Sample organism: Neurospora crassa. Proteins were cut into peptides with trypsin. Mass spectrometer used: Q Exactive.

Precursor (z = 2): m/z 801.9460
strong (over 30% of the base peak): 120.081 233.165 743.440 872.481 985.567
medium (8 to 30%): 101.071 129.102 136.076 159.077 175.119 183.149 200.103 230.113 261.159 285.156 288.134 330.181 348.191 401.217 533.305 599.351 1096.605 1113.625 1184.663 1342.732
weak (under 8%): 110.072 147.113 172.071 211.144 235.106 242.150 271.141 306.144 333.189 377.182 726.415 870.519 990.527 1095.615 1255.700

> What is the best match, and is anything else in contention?
LFSAAQLEPLSLSAR
Confidence: 0.99
Other possibilities: nothing close

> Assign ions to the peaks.
immonium Q 101.071
immonium F 120.081
int(SA) 159.077
y1 175.119
int(PL-CO) 183.149
int(AQ) 200.103
int(PL) 211.144
int(SAA) 230.113
a2 233.165
int(FS) 235.106
int(QL) 242.150
b2 261.159
int(AAQ) 271.141
int(FSA-H2O) 288.134
int(FSA) 306.144
b3-H2O 330.181
y3 333.189
b3 348.191
int(FSAA) 377.182
b4-H2O 401.217
y5 533.305
y7-NH3 726.415
y7 743.440
y8 872.481
y9 985.567
y10-H2O 1095.615
y10-NH3 1096.605
y10 1113.625
y11 1184.663
y12 1255.700
y13 1342.732

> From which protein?
peptidyl-tRNA hydrolase (NCU01501, F5HBQ5), residues 240 to 254.